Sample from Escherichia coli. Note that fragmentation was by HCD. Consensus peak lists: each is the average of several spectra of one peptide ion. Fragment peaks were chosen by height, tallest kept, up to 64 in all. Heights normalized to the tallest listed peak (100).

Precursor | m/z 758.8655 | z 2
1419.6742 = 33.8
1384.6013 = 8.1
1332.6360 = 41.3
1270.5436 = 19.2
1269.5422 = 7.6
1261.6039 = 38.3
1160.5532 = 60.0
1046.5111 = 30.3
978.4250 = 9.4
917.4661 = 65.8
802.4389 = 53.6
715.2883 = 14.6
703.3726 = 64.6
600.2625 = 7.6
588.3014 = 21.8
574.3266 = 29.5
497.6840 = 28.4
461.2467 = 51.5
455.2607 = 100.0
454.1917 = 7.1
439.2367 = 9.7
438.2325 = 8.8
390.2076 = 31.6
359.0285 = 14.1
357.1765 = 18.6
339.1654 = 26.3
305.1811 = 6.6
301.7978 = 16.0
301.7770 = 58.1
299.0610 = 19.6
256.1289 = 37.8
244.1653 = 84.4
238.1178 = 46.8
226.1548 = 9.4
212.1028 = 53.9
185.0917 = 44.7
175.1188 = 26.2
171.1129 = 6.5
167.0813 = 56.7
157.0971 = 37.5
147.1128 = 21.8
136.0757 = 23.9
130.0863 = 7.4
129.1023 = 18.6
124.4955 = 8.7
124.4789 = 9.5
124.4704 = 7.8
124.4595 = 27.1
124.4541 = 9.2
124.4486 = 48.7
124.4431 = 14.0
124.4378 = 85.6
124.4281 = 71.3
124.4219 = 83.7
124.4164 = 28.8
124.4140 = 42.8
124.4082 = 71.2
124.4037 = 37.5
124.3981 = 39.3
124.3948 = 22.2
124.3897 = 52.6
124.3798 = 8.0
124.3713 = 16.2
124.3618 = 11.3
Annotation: 175.1188 is y1 | 390.2076 is y3 | 461.2467 is y4 | 574.3266 is y5 | 703.3726 is y6 | 802.4389 is y7 | 917.4661 is y8 | 1046.5111 is y9 | 1160.5532 is y10 | 1261.6039 is y11 | 1332.6360 is y12 | 1419.6742 is y13 | 185.0917 is b2 | 256.1289 is b3 | 357.1765 is b4 | 600.2625 is b6 | 715.2883 is b7 | 167.0813 is b2-H2O | 238.1178 is b3-H2O | 339.1654 is b4-H2O | 454.1917 is b5-NH3 | 157.0971 is a2
Proposed peptides:
* PSATNEDVEIASQR: very high
Elemental formula: C61H101N19O26; Intensity explained: 40%